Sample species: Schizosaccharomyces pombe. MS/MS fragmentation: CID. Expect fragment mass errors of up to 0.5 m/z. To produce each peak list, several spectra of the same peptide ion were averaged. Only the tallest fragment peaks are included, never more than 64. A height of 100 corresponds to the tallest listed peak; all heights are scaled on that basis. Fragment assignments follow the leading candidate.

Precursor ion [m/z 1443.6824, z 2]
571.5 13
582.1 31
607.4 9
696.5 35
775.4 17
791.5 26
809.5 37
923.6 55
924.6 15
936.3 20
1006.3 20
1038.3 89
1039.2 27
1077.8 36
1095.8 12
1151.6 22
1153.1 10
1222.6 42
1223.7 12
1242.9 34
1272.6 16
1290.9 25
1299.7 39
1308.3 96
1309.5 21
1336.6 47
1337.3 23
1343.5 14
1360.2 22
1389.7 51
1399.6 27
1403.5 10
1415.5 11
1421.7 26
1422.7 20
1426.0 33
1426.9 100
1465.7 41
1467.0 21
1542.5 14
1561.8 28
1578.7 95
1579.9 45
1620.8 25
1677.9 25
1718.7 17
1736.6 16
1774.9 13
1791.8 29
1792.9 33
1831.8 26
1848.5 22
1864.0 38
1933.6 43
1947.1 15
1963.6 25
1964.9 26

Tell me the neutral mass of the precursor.
In daltons, 2885.350, from (m/z − 1.00728) × 2.

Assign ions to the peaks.
y4 = 582.1, y5 +N = 696.5, y6 +L = 809.5, y7 +N = 923.6, y8 +D = 1038.3, y9 +L = 1151.6, y10 +A = 1222.6, y11 +N = 1336.6, y12 +E = 1465.7, y13 +L = 1578.7, y14 +V = 1677.9, y15 +N = 1791.8, y17 +AA = 1933.6, y23++ = 1308.3, y24++ +A = 1343.5, b14 = 1421.7, y15-NH3 = 1774.9, b10-H2O = 1006.3, b17-NH3 = 1718.7, b18-NH3 = 1831.8, y7 M+1 = 924.6, y8 M+1 = 1039.2, y10 M+1 = 1223.7, b14 M+1 = 1422.7, y15 M+1 = 1792.9

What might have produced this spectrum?
TVALAC[+57.0215]SSYAANVLENALDNLNYEDR (99%)

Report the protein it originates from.
Vacuolar protein sorting-associated protein 74 (vps74, O14205), residues 245 to 270.

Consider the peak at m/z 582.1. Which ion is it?
The peak at m/z 582.1 is assigned to y4, which represents the last 4 residues (YEDR), charge 1+.